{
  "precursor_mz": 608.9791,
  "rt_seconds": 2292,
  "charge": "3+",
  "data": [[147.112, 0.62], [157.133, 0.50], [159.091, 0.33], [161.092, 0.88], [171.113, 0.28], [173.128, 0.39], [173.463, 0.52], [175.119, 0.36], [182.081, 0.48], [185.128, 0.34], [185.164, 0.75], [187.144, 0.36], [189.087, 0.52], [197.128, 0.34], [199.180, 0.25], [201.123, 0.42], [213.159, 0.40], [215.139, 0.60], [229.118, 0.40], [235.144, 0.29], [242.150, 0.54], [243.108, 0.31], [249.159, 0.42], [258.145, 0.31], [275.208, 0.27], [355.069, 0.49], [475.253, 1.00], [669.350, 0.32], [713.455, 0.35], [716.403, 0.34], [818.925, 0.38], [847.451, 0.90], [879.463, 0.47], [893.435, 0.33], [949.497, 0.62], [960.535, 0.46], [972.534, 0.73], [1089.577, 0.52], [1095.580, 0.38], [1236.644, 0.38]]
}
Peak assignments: y1 +K = 147.112, y2 +K = 275.208, y7 = 847.451, y8 +I = 960.535, y9 +E = 1089.577, y10 +F = 1236.644, y11²⁺ +T = 669.350, y14²⁺ +GEL = 818.925, b2 +TS = 189.087, a2 = 161.092
Putative peptide: TSGELTFEISQEEVKK
Posterior probability: 99%
Close rivals: -
Calculated monoisotopic mass: 1823.9153 Da
Precursor mass error: +0.1 ppm
Cleavages seen: 8 of 15
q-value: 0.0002
Precursor neutral mass: 1823.915 Da
Order taken from the database: T1-S2, G3-L5, S10-V14

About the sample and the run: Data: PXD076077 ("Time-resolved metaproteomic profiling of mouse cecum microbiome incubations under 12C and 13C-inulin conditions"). Digestion enzyme: trypsin. MS/MS on Orbitrap Fusion, fragmentation by HCD.